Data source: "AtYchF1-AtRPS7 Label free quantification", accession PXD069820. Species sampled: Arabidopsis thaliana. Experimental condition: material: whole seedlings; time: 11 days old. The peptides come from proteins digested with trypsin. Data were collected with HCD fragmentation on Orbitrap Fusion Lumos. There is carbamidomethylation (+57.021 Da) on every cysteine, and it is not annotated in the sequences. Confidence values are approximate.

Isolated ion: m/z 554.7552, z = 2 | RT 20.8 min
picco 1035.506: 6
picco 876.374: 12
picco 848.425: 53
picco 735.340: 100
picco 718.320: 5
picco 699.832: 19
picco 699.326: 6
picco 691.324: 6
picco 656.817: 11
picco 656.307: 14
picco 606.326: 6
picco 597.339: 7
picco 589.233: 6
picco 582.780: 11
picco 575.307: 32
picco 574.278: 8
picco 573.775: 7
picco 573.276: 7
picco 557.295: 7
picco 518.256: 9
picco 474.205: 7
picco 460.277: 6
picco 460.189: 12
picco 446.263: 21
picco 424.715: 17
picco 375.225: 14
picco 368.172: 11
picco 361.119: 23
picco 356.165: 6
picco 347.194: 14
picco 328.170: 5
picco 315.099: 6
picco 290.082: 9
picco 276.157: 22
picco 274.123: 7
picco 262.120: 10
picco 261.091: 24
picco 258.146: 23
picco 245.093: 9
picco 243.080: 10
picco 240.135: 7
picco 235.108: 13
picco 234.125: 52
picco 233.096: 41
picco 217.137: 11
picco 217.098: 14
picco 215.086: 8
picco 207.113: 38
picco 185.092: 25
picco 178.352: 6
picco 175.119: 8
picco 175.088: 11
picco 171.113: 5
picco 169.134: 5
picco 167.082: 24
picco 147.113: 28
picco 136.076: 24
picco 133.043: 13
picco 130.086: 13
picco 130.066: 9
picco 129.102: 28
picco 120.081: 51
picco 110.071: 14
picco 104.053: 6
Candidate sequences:
1. EMICEAVEK - 99%
Mods: only the fixed ones; Formula: C45H77N11O17S2; Theoretical neutral mass: 1107.4940 Da; Precursor mass error: +1.6 ppm; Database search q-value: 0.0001; Measured neutral mass: 1107.496 Da
Fragment matches:
735.340 y6
848.425 y7
233.096 a2
575.307 y5
147.113 y1
129.102 y1-H2O
261.091 b2
361.119 int CEA
258.146 y2-H2O
276.157 y2
446.263 y4
424.715 y7²⁺
375.225 y3
130.086 y1-NH3
133.043 C(cam) immonium
460.189 int CEAV
368.172 y6²⁺
243.080 b2-H2O
290.082 int CE
474.205 int ICEA
557.295 y5-H2O
274.123 int IC
104.053 M immonium
356.165 b3-H2O
171.113 int AV